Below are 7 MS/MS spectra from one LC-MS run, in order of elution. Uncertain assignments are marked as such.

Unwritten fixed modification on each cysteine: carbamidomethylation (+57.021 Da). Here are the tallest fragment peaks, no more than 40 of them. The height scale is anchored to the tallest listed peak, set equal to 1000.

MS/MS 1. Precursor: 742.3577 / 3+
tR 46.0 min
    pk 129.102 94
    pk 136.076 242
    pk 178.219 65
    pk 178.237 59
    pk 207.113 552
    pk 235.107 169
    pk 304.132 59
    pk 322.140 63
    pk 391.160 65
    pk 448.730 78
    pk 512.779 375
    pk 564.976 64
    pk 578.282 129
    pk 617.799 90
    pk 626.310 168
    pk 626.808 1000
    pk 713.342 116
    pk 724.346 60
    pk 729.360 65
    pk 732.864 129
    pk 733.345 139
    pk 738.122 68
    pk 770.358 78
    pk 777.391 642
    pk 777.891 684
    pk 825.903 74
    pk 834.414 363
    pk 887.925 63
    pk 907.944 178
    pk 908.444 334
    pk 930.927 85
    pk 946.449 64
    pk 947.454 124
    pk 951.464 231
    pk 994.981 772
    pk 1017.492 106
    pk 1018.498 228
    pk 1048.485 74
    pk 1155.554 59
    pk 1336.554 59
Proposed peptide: AYSSFNPVMSDPNRPPCRK at M+2
Est. probability: 0.90
Other contenders: n/a
Annotated peaks:
* 129.102 = y1-H2O
* 136.076 = imm. Y
* 207.113 = a2
* 235.107 = b2
* 304.132 = b3-H2O
* 322.140 = b3
* 391.160 = b4-H2O
* 512.779 = y8++
* 777.391 = y13++
* 777.891 = y13++ isotope
* 825.903 = y14-NH3++
* 834.414 = y14++
* 907.944 = y15++
* 908.444 = y15++ isotope
* 951.464 = y16++
* 994.981 = y17++

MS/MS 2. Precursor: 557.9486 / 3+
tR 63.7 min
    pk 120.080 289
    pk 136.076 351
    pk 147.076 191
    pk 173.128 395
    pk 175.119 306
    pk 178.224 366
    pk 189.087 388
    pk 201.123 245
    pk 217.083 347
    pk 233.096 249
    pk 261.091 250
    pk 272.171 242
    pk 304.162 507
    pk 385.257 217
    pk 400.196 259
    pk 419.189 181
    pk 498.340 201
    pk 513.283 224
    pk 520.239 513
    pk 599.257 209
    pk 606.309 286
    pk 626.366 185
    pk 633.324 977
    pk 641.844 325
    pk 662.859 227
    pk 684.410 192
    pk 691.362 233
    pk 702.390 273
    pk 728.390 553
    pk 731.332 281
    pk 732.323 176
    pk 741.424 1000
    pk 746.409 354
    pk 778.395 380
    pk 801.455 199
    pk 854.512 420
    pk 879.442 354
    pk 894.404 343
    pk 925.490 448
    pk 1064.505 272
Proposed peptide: SEMLMAHAVTQLANR
Est. probability: 0.80
Other contenders: n/a
Annotated peaks:
* 175.119 = y1
* 189.087 = a2
* 217.083 = b2
* 606.309 = y11++
* 662.859 = y12++
* 702.390 = y6
* 728.390 = y13++
* 801.455 = y7

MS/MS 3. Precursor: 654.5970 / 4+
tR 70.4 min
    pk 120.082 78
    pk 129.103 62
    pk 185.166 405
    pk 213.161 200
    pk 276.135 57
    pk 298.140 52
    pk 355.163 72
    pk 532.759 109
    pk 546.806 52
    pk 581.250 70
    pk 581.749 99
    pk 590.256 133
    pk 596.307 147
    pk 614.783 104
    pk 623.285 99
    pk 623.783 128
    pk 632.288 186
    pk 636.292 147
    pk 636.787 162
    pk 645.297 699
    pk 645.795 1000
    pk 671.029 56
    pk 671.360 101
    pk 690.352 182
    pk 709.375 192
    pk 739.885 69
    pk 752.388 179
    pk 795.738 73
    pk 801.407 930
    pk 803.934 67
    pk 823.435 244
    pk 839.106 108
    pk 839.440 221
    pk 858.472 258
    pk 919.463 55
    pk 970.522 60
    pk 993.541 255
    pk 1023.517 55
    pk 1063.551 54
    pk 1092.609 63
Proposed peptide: VLFEDAGYLKVPGETHPTQLAGGSK at M+1
Est. probability: 0.90
Other contenders: n/a
Annotated peaks:
* 120.082 = imm. F
* 129.103 = y1-H2O
* 185.166 = a2
* 213.161 = b2
* 671.029 = y20+++
* 671.360 = y20+++ isotope
* 690.352 = y14++
* 709.375 = y21+++
* 739.885 = y15++
* 752.388 = y22+++
* 801.407 = y23+++
* 803.934 = y16++
* 839.106 = y24+++
* 839.440 = y24+++ isotope
* 858.472 = y9
* 970.522 = y19++
* 1063.551 = y21++

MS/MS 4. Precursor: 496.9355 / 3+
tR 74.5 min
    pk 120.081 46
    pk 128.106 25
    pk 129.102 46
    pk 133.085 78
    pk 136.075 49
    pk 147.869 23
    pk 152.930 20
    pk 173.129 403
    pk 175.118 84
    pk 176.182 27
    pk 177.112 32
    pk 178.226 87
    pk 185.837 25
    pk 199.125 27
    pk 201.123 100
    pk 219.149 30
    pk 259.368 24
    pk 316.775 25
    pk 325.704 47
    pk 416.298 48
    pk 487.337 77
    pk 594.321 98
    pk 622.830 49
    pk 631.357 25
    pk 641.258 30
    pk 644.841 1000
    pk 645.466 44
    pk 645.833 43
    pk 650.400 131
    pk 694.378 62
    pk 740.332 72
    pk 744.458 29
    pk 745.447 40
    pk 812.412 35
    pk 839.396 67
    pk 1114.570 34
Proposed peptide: TVTAMDVVYALKR plus a sodium ion in place of a proton (+21.982 Da), site not determined
Est. probability: 0.90
Other contenders: n/a
Annotated peaks:
* 136.075 = imm. Y
* 173.129 = a2
* 175.118 = y1
* 201.123 = b2
* 325.704 = y5++
* 416.298 = y3
* 487.337 = y4
* 594.321 = y10++
* 641.258 = b6
* 644.841 = y11++
* 650.400 = y5
* 694.378 = y12++
* 740.332 = b7
* 839.396 = b8

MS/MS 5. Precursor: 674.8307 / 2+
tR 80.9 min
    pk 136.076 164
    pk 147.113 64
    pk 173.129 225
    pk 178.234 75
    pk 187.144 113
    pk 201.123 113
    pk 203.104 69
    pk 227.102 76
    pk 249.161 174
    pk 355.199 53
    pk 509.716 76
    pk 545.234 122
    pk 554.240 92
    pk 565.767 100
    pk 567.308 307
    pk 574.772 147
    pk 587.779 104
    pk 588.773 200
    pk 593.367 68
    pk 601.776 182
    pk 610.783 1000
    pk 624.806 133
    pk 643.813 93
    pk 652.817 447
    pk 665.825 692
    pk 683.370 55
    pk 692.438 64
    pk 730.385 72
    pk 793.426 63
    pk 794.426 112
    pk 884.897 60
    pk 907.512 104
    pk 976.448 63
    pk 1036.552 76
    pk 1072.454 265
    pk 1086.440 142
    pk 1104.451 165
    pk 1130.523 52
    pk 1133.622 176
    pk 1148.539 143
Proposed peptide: TVTAMDVVYALK plus a calcium ion in place of two protons (+37.947 Da), site not determined
Est. probability: 0.40
Other contenders: n/a
Annotated peaks:
* 136.076 = imm. Y
* 147.113 = y1
* 173.129 = a2
* 201.123 = b2
* 355.199 = b4-H2O
* 565.767 = y10-H2O++
* 574.772 = y10++
* 593.367 = y5
* 665.825 = prec-H2O++
* 692.438 = y6
* 976.448 = y8
* 1130.523 = y10-H2O
* 1148.539 = y10

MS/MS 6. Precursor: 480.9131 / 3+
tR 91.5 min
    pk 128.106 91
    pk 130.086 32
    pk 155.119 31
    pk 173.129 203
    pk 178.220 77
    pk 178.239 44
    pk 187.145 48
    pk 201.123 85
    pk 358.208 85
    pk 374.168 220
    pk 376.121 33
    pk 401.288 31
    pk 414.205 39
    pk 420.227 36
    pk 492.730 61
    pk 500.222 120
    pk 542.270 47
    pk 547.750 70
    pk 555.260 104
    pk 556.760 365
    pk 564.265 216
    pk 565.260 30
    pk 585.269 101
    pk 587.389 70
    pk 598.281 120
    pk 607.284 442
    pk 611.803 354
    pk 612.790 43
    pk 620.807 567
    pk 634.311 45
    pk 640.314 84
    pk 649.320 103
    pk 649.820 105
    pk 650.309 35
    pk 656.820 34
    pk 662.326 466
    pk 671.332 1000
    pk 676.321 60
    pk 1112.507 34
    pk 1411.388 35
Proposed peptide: unidentified

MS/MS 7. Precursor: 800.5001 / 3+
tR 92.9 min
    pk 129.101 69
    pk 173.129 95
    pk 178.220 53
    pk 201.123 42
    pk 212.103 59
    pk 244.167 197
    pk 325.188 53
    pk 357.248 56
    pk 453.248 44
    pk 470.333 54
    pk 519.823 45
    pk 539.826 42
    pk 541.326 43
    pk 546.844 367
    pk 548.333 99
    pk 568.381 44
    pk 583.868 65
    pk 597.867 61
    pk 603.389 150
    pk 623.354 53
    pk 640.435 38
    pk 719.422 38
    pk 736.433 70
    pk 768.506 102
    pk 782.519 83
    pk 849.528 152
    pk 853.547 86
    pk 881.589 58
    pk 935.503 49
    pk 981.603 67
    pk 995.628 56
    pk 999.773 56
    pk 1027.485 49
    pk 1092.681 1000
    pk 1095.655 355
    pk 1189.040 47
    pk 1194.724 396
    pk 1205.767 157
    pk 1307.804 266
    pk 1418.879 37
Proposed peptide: KLLGGVTIAQGGVLPNIQAVLLPK
Est. probability: 0.99
Other contenders: n/a
Annotated peaks:
* 129.101 = y1-H2O
* 173.129 = VT-CO internal
* 201.123 = VT internal
* 212.103 = PN internal
* 244.167 = y2
* 325.188 = LPN internal
* 357.248 = y3
* 453.248 = PNIQ internal
* 470.333 = y4
* 519.823 = b11++
* 539.826 = b12-NH3++
* 546.844 = y10++
* 548.333 = b12++
* 568.381 = b6
* 597.867 = b13++
* 603.389 = y11++
* 623.354 = PNIQAV internal
* 640.435 = y6
* 768.506 = y7
* 782.519 = b8
* 853.547 = b9
* 881.589 = y8
* 981.603 = b10
* 995.628 = y9
* 1092.681 = y10
* 1095.655 = b12
* 1194.724 = b13
* 1205.767 = y11
* 1307.804 = b14
* 1418.879 = y14

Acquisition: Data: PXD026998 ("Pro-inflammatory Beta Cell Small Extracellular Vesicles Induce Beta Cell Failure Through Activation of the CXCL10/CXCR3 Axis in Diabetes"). Sample organism: Mus musculus. Conditions of this sample: strain: MIN6; material: small extracellular vesicles from beta cells. Proteolytic enzyme: trypsin. For these measurements the instrument was Orbitrap Fusion Lumos and fragmentation was done by HCD.